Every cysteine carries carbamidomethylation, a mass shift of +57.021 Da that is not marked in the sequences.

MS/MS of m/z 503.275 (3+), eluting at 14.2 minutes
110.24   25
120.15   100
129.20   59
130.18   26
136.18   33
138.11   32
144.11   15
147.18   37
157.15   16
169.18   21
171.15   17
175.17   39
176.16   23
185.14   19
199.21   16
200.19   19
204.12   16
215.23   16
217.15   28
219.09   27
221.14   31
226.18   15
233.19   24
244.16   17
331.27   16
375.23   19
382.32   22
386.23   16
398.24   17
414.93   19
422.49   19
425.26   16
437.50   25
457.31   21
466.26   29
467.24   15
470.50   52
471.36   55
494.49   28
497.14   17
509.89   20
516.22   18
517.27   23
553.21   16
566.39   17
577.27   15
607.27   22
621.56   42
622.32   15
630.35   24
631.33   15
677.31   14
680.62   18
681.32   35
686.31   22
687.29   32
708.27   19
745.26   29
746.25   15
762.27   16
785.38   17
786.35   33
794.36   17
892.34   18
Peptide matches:
1) FTQLSHLQQHIR [firm, 99%]
Formula: C67H106N22O18 | Monoisotopic mass: 1506.8055 Da | Matched intensity: 25% | Bonds covered: 9 of 11 | Measured neutral mass: 1506.803 Da
Identified fragments: immonium H 110.24; immonium F 120.15; y1-H2O 157.15; y1 175.17; a2 221.14; y3 425.26; y7++ 466.26; y8++ 509.89; y4 553.21; y9++ 566.39; b5 577.27; y10++ 630.35; y5 681.32; y6 794.36

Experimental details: The study's record names Drosophila melanogaster and Homo sapiens. Peptides were produced with trypsin as the protease. Spectra from Orbitrap Fusion. Fragments were measured at unit resolution, so match them within 0.5 m/z.